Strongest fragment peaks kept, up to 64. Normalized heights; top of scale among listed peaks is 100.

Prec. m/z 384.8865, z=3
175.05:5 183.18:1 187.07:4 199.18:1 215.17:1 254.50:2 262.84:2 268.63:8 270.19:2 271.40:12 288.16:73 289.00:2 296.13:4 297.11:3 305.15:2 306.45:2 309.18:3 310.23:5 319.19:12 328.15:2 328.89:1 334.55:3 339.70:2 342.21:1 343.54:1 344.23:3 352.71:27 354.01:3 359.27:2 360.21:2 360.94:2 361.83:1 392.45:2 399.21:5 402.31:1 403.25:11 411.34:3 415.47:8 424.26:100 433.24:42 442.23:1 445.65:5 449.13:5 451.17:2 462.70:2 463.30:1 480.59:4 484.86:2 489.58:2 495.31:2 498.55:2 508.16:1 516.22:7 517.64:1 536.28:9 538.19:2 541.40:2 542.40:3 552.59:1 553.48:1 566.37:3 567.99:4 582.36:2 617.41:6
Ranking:
1. RIEHTIDLR: 0.99
Modifications: none; Monoisotopic mass: 1151.6411 Da; Precursor error: -3.0 ppm; Intensity explained: 64%; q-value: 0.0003; Precursor neutral mass: 1151.638 Da; Residues whose order the peaks leave open: R1-E3
Peak annotations:
175.05 5 y1
183.18 1 ?
187.07 4 ?
199.18 1 ?
215.17 1 ?
254.50 2 ?
262.84 2 ?
268.63 8 b4 2+
270.19 2 ?
271.40 12 ?
288.16 73 y2
289.00 2 ?
296.13 4 ?
297.11 3 ?
305.15 2 ?
306.45 2 ?
309.18 3 y5 2+
310.23 5 ?
319.19 12 b5 2+
328.15 2 ?
328.89 1 ?
334.55 3 ?
339.70 2 ?
342.21 1 ?
343.54 1 ?
344.23 3 ?
352.71 27 ?
354.01 3 ?
359.27 2 ?
360.21 2 ?
360.94 2 ?
361.83 1 ?
392.45 2 ?
399.21 5 b3
402.31 1 ?
403.25 11 y3
411.34 3 ?
415.47 8 ?
424.26 100 b7-H2O 2+
433.24 42 b7 2+
442.23 1 ?
445.65 5 ?
449.13 5 ?
451.17 2 ?
462.70 2 ?
463.30 1 ?
480.59 4 ?
484.86 2 ?
489.58 2 ?
495.31 2 ?
498.55 2 ?
508.16 1 ?
516.22 7 y4
517.64 1 ?
536.28 9 b4
538.19 2 ?
541.40 2 ?
542.40 3 ?
552.59 1 ?
553.48 1 ?
566.37 3 ?
567.99 4 ?
582.36 2 ?
617.41 6 y5

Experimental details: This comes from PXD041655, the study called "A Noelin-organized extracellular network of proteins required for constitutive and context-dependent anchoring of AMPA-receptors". The study covers Mus musculus and Rattus norvegicus. Experimental condition: method: Orbitrap Elite, nanoLC-MS/MS, CID top-10, positive; genotype: Noelin-1/2/3 triple knockout; treatment: affinity purification with anti-GluA1-4 antibody mix. The proteins had been digested by trypsin. Fragmentation by CID. Fragment masses are of low resolution, good to about 0.5 m/z.